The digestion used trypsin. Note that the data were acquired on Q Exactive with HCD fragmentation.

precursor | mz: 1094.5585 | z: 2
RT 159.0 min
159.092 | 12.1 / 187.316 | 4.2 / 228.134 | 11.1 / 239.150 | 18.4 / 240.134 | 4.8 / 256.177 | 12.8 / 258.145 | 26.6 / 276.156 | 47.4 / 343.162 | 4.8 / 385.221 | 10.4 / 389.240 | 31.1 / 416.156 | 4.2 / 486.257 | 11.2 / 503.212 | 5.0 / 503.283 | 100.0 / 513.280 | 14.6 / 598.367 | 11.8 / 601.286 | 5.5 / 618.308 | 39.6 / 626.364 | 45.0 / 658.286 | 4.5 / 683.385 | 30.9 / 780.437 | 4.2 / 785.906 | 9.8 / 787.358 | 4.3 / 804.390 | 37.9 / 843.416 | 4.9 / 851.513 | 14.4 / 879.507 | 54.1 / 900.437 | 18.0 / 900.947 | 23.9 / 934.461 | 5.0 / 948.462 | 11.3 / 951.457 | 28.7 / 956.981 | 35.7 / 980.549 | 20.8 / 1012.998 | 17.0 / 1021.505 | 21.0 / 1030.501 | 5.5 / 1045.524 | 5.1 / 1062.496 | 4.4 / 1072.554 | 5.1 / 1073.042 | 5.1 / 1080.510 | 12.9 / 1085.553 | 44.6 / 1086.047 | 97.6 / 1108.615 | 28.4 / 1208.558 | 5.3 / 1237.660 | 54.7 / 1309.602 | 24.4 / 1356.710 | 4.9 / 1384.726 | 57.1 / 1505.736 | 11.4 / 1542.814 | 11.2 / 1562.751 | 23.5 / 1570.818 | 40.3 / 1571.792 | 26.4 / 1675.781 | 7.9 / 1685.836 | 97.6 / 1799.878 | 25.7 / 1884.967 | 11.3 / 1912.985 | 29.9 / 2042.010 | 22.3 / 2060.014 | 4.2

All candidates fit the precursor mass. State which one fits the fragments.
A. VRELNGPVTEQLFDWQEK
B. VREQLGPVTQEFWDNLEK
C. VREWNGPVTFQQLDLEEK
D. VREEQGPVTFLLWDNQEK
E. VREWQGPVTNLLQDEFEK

Which one? B, VREQLGPVTQEFWDNLEK.

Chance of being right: 0.99
Labelled peaks: immonium W at 159.092; int. NL at 228.134; b2-NH3 at 239.150; b2 at 256.177; y2-H2O at 258.145; y2 at 276.156; int. DNL at 343.162; b3 at 385.221; y3 at 389.240; int. WDN at 416.156; y4-NH3 at 486.257; y4 at 503.283; b4 at 513.280; a5 at 598.367; y5-NH3 at 601.286; y5 at 618.308; b5 at 626.364; b6 at 683.385; b7 at 780.437; b13++ at 785.906; y6-NH3 at 787.358; y6 at 804.390; b14++ at 843.416; a8 at 851.513; b8 at 879.507; b15++ at 900.437; b16-NH3++ at 948.462; y7 at 951.457; b16++ at 956.981; b9 at 980.549; b17-NH3++ at 1012.998; b17++ at 1021.505; y8-H2O at 1062.496; y8 at 1080.510; parent-H2O++ at 1085.553; parent-NH3++ at 1086.047; b10 at 1108.615; y9 at 1208.558; b11 at 1237.660; y10 at 1309.602; b12 at 1384.726; y12 at 1505.736; a13 at 1542.814; y13 at 1562.751; b13 at 1570.818; b14 at 1685.836; b15 at 1799.878; b17 at 2042.010